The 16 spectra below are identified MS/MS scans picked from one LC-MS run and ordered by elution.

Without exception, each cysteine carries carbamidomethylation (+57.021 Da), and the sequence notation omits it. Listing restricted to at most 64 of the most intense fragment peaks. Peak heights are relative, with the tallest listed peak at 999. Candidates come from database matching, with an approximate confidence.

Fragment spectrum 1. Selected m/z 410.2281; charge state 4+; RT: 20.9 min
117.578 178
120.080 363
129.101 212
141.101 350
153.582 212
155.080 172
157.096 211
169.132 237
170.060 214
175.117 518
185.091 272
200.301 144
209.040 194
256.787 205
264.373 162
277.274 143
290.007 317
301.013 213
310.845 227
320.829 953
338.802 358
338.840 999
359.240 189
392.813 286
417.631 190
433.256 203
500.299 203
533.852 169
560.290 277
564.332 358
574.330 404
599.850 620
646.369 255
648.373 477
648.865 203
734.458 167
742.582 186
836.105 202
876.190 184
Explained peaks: y1 +R 175.12, y8++ 500.30, y9++ +Q 564.33, y10++ +A 599.85, y11++ +P 648.37, b2 +SP 185.09, a2 157.10
Candidates, best first:
1. SPASPAQARPLHHLR	good
Calculated monoisotopic mass: 1636.8910 Da | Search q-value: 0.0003 | Protein match: Riboflavin biosynthesis protein RibD (ribD, A0A0K2GFG4) | Species: Nitrospira moscoviensis

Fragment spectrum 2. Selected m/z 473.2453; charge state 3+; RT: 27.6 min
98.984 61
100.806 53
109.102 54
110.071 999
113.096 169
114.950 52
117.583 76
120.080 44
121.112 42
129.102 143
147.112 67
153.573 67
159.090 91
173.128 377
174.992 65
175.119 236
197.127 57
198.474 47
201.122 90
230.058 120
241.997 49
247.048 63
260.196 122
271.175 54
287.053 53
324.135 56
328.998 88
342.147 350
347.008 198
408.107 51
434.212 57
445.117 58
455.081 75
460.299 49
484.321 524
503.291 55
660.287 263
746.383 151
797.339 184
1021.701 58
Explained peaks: y1 +R 175.12, y4 +PVL 484.32, b5 660.29, b6 +H 797.34, y2-NH3 271.18, int PV 197.13, H immonium 110.07, W immonium 159.09
Candidates, best first:
1. RWMADHHPVLR	good
Calculated monoisotopic mass: 1416.7197 Da | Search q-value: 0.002 | Protein match: Transmembrane protein (PGPGW) (NITMOv2_4510, A0A0K2GJ34) | Species: Nitrospira moscoviensis

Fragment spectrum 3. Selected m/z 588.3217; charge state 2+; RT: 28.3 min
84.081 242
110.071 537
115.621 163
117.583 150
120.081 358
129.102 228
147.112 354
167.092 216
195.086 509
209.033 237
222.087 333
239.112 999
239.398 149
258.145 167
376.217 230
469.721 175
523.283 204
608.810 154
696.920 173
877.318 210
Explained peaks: y1 +K 147.11, y3 +TQ 376.22, y4 +F 523.28, b2 +TH 239.11, y1-H2O 129.10, y2-NH3 258.15, K-NH3 immonium 84.08, H immonium 110.07, F immonium 120.08
Candidates, best first:
1. THTSLLFTQK	good
Calculated monoisotopic mass: 1174.6346 Da | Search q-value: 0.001 | Protein match: Shikimate kinase (NITMOv2_3438, A0A0K2GFU0) | Species: Nitrospira moscoviensis

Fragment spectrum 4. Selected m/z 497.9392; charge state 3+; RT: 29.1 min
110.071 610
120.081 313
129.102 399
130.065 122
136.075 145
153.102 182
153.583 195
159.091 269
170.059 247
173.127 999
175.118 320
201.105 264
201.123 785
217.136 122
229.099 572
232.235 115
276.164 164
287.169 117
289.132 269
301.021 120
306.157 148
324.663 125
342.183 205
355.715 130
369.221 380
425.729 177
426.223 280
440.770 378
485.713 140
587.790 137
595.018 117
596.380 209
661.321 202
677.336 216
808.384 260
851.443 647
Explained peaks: y1 +R 175.12, y5++ 342.18, y7 +PA 851.44, y7++ 426.22, b2 +TV 201.12, a2 173.13, int PAQDHK 677.34, H immonium 110.07
Candidates, best first:
1. TVVPMLPAQDHKR	good
Calculated monoisotopic mass: 1490.8028 Da | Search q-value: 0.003 | Protein match: Phosphoribosylamine--glycine ligase (purD, A0A0K2GC88) | Species: Nitrospira moscoviensis

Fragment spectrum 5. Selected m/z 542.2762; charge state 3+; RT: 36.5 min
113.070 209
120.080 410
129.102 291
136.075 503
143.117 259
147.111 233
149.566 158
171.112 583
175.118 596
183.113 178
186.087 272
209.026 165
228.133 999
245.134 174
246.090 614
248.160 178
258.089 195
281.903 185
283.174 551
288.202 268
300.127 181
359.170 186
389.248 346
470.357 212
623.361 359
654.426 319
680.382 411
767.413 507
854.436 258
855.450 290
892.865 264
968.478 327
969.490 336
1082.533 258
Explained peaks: y1 +R 175.12, y2 +L 288.20, y3 +T 389.25, y5 +PH 623.36, y6 +G 680.38, y7 +S 767.41, y8 +S 854.44, y9 +N 968.48, y10 +N 1082.53, b2 +LG 171.11, b3 +G 228.13, b4 +M 359.17, a2 143.12, int AN 186.09, int GGM 246.09, int ANN 300.13
Candidates, best first:
1. LGGMLANNSSGPHTLR	firm
Calculated monoisotopic mass: 1623.8151 Da | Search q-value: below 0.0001 | Protein match: D-lactate dehydrogenase (cytochrome) (NITMOv2_1866, A0A0K2GBE0) | Species: Nitrospira moscoviensis

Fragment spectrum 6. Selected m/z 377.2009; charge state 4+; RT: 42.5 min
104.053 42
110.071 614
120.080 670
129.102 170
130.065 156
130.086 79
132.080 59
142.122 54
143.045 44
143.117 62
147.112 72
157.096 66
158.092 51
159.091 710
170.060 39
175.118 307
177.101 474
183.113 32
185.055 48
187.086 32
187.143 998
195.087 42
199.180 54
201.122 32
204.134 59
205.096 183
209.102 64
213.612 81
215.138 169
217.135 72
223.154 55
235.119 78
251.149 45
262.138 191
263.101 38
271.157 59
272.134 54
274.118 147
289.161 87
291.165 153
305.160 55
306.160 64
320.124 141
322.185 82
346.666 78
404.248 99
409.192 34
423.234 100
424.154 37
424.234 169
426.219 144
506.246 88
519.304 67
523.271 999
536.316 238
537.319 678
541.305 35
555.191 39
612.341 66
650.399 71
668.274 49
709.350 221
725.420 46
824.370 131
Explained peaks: y1 +K 147.11, y2 +G 204.13, y3 +S 291.17, y4 +I 404.25, y5 +H 541.31, y5++ 271.16, y6 +A 612.34, y7 +L 725.42, b6 668.27, y1-H2O 129.10, y1-NH3 130.09, a2 201.12, M immonium 104.05, H immonium 110.07
Candidates, best first:
1. LDNGHMILAHISGK	good
Calculated monoisotopic mass: 1504.7820 Da | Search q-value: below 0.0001 | Protein match: Translation initiation factor IF-1 (infA, A0A0K2GAM5) | Species: Nitrospira moscoviensis
Further peaks fit a co-eluting peptide: VGFDWPHNR/3 at m/z 376.52, with b2 157.10, y1 175.12, y2 289.16, y3 426.22, y4 523.27, y5 709.35, y6 824.37

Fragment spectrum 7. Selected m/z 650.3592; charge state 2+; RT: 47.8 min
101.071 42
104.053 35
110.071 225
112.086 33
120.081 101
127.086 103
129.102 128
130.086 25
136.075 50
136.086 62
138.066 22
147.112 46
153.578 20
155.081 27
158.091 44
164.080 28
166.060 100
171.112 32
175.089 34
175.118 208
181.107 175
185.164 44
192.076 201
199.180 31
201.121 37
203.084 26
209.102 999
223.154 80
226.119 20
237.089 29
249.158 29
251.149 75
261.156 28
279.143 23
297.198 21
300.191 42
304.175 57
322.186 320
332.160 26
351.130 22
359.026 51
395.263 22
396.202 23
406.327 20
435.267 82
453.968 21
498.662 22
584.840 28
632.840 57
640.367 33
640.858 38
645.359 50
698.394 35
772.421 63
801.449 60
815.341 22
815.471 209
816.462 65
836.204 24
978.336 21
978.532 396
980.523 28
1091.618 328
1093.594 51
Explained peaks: y1 +R 175.12, y6 645.36, y8 +GL 815.47, y9 +Y 978.53, y10 +L 1091.62, b2 +AH 209.10, b3 +L 322.19, y1-NH3 158.09, b3-H2O 304.18, a2 181.11, int GL 171.11, int HL-CO 223.15, int HL 251.15, H immonium 110.07, R-NH3 immonium 112.09, Y immonium 136.08
Candidates, best first:
1. AHLYGLNSVGLR	good
Calculated monoisotopic mass: 1298.7095 Da | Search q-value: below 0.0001 | Protein match: Acyl-[acyl-carrier-protein]--UDP-N-acetylglucosamine O-acyltransferase (lpxA, A0A0K2GG54) | Species: Nitrospira moscoviensis

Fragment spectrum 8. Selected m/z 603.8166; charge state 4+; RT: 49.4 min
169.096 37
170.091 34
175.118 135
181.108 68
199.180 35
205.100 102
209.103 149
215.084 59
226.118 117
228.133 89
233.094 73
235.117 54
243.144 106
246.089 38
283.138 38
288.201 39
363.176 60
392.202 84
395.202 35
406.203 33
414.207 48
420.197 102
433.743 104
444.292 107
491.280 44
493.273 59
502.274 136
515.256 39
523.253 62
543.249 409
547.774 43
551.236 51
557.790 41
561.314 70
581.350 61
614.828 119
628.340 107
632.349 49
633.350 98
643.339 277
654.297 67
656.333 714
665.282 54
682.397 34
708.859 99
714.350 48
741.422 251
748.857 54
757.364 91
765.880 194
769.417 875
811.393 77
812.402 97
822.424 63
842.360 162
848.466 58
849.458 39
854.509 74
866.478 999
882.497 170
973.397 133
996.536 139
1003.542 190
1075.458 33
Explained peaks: y1 +R 175.12, y2 +L 288.20, y4 +GV 444.29, y5 +H 581.35, y6 +T 682.40, y8 +PS 866.48, y8++ 433.74, y9 +H 1003.54, y9++ 502.27, y11++ +PQ 614.83, y12++ +G 643.34, y13++ +M 708.86, y14++ +N 765.88, b3 +RQE 414.21, b4 +E 543.25, b5 +L 656.33, b6 +L 769.42, b7 +L 882.50, b8 +N 996.54, b14++ 822.42, y8-H2O 848.47, y8-NH3 849.46, y9-H2O++ 493.27, y10-NH3++ 557.79, y14-NH3++ 757.36, a4 515.26, a5 628.34, a6 741.42, a7 854.51, int PQ 226.12, int LN 228.13, int HP 235.12, int NM 246.09, int GPQ 283.14, int PQH 363.18, int THGV 395.20, int GPQH 420.20
Candidates, best first:
1. RQEELLLNMGPQHPSTHGVLR	firm
Calculated monoisotopic mass: 2411.2492 Da | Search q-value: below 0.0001 | Protein match: NADH-quinone oxidoreductase, subunits C and D (nuoCD, A0A0K2G8R0) | Species: Nitrospira moscoviensis

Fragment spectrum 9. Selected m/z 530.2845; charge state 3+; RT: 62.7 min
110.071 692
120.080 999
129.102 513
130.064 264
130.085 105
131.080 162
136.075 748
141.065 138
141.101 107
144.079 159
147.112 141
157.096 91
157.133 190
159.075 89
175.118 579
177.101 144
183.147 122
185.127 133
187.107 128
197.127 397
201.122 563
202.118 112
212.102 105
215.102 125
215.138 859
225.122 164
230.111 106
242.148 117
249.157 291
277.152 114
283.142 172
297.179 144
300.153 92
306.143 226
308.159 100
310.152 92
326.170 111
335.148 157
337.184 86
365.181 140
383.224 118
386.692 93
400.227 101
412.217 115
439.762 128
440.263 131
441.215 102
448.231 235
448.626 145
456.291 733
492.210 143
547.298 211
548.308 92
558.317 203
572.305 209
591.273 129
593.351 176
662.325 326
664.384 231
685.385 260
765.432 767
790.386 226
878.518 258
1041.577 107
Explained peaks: y1 +R 175.12, y4 +PLA 456.29, y5 +H 593.35, y5++ 297.18, y6 +A 664.38, y7 +T 765.43, y7++ 383.22, y8 +I 878.52, y8++ 439.76, y9 +Y 1041.58, b2-H2O 225.12, b3-H2O 326.17, a2 215.14, int TG-CO 131.08, int TG-H2O 141.07, int LA-CO 157.13, int TG 159.08, int LA 185.13, int YI-CO 249.16, int YI 277.15, int TGF 306.14, int TAH 310.15, H immonium 110.07, F immonium 120.08, Y immonium 136.08, y8++ isotope 440.26
Candidates, best first:
1. ELTGFYITAHPLAR	firm
Calculated monoisotopic mass: 1587.8409 Da | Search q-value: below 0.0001 | Protein match: DNA polymerase III subunit alpha (dnaE, A0A0K2GC83) | Species: Nitrospira moscoviensis

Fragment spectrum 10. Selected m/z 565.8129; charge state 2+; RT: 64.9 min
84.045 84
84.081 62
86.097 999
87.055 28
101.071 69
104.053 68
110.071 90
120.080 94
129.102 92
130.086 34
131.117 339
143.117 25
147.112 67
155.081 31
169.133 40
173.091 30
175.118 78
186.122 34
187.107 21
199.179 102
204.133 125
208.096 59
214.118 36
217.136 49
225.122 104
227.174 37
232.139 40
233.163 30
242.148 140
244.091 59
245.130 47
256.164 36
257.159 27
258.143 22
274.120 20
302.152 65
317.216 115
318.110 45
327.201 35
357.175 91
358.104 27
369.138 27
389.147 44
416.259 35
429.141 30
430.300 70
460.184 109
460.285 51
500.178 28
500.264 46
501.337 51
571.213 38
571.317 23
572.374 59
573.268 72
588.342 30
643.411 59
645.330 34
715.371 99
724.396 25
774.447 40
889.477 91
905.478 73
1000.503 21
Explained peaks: y1 +K 147.11, y2 +G 204.13, y3 +L 317.22, y4 +L 430.30, y5 +A 501.34, y6 +A 572.37, y7 +A 643.41, y8 +M 774.45, y9 +D 889.48, b2 +LQ 242.15, b3 +D 357.18, y1-H2O 129.10, y1-NH3 130.09, y2-H2O 186.12, y2-NH3 187.11, y10-NH3 1000.50, y10-H2O++ 500.26, b2-NH3 225.12, int LL-CO 199.18, int AAA 214.12, int LL 227.17, int QD 244.09, int AAL 256.16, int MAA 274.12, int DMA 318.11, int AAAL 327.20, int DMAA 389.15, Q-NH3 immonium 84.05, K-NH3 immonium 84.08, L/I immonium 86.10, Q immonium 101.07, M immonium 104.05
Candidates, best first:
1. LQDMAAALLGK	firm
Calculated monoisotopic mass: 1129.6165 Da | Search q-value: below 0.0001 | Protein match: L-allo-threonine aldolase (ltaA, A0A0K2GAZ3) | Species: Nitrospira moscoviensis

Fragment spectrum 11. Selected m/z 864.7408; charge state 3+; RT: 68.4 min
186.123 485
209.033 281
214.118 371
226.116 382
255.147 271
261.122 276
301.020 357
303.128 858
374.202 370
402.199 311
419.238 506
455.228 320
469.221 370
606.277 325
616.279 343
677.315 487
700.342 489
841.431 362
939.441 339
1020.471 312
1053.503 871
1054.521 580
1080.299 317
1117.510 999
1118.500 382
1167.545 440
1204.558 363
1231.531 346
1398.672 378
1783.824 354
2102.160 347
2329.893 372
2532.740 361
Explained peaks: y3 +FM[+15.9949]R 469.22, y4 +H 606.28, y5 +A 677.32, y8 +DEV 1020.47, y9 +P 1117.51, y10 +N 1231.53, y10++ 616.28, b3 +STN 303.13, b4 +V 402.20, y7-CH4SO 841.43, y10-CH4SO 1167.55, b5-H2O 455.23, b21-H2O++ 1053.50, a4 374.20
Candidates, best first:
1. STNVALSSIM[+15.9949]GGQVNPDEVAHFM[+15.9949]R	good
Calculated monoisotopic mass: 2591.2108 Da | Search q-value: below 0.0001 | Protein match: Pyruvate:ferredoxin oxidoreductase alpha subunit (forA, A0A0K2G835) | Species: Nitrospira moscoviensis

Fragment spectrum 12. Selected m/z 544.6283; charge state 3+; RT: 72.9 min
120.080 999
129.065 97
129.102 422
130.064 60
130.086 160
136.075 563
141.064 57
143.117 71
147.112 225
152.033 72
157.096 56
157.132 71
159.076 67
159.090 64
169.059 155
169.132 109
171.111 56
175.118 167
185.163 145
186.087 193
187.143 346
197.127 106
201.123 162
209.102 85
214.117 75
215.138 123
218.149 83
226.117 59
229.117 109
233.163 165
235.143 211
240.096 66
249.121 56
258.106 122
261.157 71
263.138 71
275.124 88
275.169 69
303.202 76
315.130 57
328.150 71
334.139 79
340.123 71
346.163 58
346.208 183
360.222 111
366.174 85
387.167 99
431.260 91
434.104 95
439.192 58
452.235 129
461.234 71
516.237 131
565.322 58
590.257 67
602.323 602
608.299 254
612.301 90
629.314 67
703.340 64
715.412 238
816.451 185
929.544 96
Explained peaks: y1 +K 147.11, y3 +GV 303.20, y4 +G 360.22, y5 +A 431.26, y7 +GN 602.32, y8 +L 715.41, y9 +T 816.45, y10 +L 929.54, b2 +GQ 186.09, b3 +E 315.13, b5 +QF 590.26, b6 +I 703.34, y1-H2O 129.10, y1-NH3 130.09, b2-NH3 169.06, int GGV 214.12, F immonium 120.08
Candidates, best first:
1. GQEQFILTLGNAGGVK	firm
Calculated monoisotopic mass: 1630.8679 Da | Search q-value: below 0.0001 | Protein match: Cytoskeleton protein RodZ-like C-terminal domain-containing protein (NITMOv2_3687, A0A0K2GGV8) | Species: Nitrospira moscoviensis

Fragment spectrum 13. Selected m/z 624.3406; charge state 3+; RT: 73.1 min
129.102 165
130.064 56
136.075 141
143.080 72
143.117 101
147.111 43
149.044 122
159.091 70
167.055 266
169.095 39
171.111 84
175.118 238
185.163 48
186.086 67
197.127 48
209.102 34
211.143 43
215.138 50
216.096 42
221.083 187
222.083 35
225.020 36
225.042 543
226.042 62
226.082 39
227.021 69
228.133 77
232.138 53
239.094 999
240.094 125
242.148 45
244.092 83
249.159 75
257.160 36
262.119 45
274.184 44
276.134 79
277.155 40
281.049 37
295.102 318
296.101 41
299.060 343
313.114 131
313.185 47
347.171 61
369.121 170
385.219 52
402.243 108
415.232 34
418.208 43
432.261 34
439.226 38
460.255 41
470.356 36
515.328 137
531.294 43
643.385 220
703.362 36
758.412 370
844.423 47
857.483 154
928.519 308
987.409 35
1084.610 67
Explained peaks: y1 +R 175.12, y2 +V 274.18, y3 +Q 402.24, y4 +L 515.33, y5 +Q 643.39, y6 +D 758.41, y7 +V 857.48, y8 +A 928.52, y10 +GV 1084.61, b2 +AA 143.08, b4 +IG 313.19, b5 +F 460.26, b6 +A 531.29, b10 844.42, y2-NH3 257.16, y3-NH3 385.22, a5 432.26, int GVA 228.13, int AIG 242.15, int GFA 276.13, int GFAA 347.17
Candidates, best first:
1. AAIGFAAGQGVAVDQLQVR	firm
Calculated monoisotopic mass: 1870.0061 Da | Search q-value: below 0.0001 | Protein match: Glycine--tRNA ligase beta subunit (glyS, A0A0K2GG37) | Species: Nitrospira moscoviensis

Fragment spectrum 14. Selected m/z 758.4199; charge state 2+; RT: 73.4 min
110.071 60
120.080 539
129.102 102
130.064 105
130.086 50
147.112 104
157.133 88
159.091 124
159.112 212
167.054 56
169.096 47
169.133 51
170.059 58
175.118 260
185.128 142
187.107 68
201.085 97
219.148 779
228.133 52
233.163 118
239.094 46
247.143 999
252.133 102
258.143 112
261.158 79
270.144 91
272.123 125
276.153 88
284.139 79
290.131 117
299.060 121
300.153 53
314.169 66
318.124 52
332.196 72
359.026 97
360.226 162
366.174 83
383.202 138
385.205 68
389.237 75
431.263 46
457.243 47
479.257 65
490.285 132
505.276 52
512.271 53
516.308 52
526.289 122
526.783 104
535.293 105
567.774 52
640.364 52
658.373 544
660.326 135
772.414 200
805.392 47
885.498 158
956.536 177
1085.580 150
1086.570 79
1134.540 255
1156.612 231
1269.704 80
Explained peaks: y1 +K 147.11, y2 +E 276.15, y3 +I 389.24, y4 +T 490.29, y6 +PA 658.37, y7 +N 772.41, y8 +L 885.50, y9 +A 956.54, y10 +E 1085.58, y11 +A 1156.61, y12 +I 1269.70, b2 +VF 247.14, b3 +I 360.23, b4 +A 431.26, y1-H2O 129.10, y1-NH3 130.09, y2-H2O 258.14, y6-H2O 640.36, a2 219.15, int IA-CO 157.13, int PA 169.10, int IA 185.13, int AE 201.09, int LN 228.13, int FI-CO 233.16, int PAT-H2O 252.13, int FI 261.16, int PAT 270.14, int AEA 272.12, int IAE 314.17, int FIA 332.20, int IAEA 385.21, int PATIE 512.27, F immonium 120.08
Candidates, best first:
1. VFIAEALNPATIEK	firm
Calculated monoisotopic mass: 1514.8344 Da | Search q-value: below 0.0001 | Protein match: Transcription termination/antitermination protein NusA (nusA, A0A0K2GIS2) | Species: Nitrospira moscoviensis

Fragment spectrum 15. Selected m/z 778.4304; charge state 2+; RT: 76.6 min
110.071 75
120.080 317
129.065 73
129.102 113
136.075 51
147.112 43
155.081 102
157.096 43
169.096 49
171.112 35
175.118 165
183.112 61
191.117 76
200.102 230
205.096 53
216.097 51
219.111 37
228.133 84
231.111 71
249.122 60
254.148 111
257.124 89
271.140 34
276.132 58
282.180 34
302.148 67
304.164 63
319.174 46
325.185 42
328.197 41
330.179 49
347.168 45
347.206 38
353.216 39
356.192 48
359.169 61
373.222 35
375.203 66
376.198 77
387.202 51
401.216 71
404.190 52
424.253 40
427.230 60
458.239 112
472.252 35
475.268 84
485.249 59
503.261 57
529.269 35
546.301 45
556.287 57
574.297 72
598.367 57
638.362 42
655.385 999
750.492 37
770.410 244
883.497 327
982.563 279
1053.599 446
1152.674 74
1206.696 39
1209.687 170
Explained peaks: y1 +R 175.12, y6 598.37, y7 +G 655.39, y8 +D 770.41, y9 +L 883.50, y10 +V 982.56, y11 +A 1053.60, y12 +V 1152.67, y13 +G 1209.69, b2 +GA 129.07, b3 +A 200.10, b4 +F 347.17, b5 +G 404.19, b6 +V 503.26, b7 +A 574.30, y7-NH3 638.36, b6-H2O 485.25, b7-H2O 556.29, a4 319.17, a5 376.20, a7 546.30, int GV-CO 129.10, int GP 155.08, int GV 157.10, int PA 169.10, int VA 171.11, int AF-CO 191.12, int FG 205.10, int AF 219.11, int GVA 228.13, int AFG 276.13, int FGV 304.16, int PAGV 325.19, int AFGV 375.20, int PAGVV 424.25, F immonium 120.08
Candidates, best first:
1. GAAFGVAVLDGPAGVVR	firm
Calculated monoisotopic mass: 1554.8518 Da | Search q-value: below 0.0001 | Protein match: Putative anti-sigma regulatory factor, serine/threonine protein kinase (NITMOv2_2684, A0A0K2GDR4) | Species: Nitrospira moscoviensis

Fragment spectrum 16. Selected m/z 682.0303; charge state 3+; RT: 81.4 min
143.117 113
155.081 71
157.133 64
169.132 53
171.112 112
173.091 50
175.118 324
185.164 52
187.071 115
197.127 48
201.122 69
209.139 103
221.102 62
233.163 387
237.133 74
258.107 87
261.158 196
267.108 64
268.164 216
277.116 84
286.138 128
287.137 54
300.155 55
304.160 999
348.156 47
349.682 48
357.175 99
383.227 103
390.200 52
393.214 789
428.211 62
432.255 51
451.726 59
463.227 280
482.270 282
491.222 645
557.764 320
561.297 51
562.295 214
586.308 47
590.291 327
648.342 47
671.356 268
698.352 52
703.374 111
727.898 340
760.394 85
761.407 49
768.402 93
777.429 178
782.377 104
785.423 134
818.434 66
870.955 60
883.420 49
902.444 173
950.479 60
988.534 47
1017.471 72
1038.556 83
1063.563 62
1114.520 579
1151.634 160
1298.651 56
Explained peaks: y1 +R 175.12, y2 +E 304.16, y6 785.42, y6++ 393.21, y10++ 586.31, y12++ +GL 671.36, y13++ +I 727.90, y14++ +V 777.43, b4 491.22, b5 +V 590.29, b6 +I 703.37, b7 +G 760.39, b16++ 870.96, y2-NH3 287.14, y6-NH3 768.40, y7-NH3 883.42, a2 197.13, a4 463.23, a5 562.30, int IG-CO 143.12, int TA-H2O 155.08, int IG 171.11, int TA 173.09, int HV-CO 209.14, int HV 237.13, int EH 267.11, int AVD 286.14, int DPIR 482.27
Candidates, best first:
1. [-17.0265]-QLEHVIGLTAVDPIRDER	good
Calculated monoisotopic mass: 2043.0749 Da | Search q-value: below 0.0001 | Protein match: S-transferase (yqjG, A0A0K2GH94) | Species: Nitrospira moscoviensis
Further peaks fit a co-eluting peptide: LFEAGEVAIPDGFHELGSR/3 at m/z 682.01, with b2 261.16, b3 390.20, y4 432.26, y5 561.30, y6 698.35, y8 902.44, y9 1017.47, y10 1114.52

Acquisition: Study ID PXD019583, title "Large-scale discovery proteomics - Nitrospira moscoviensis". The sample analysed here came from Nitrospira moscoviensis. Recorded for this sample: run type: fraction series; strain: M-1; genome: NZ_CP011801.1; material: cells; medium: NOB mineral salts medium with nitrite; setting: membrane bioreactor, steady state; extract: soluble protein fraction, high pH reversed-phase fractionated; fraction: high pH fraction 6. The sample was digested using trypsin. Which instrument? Q Exactive.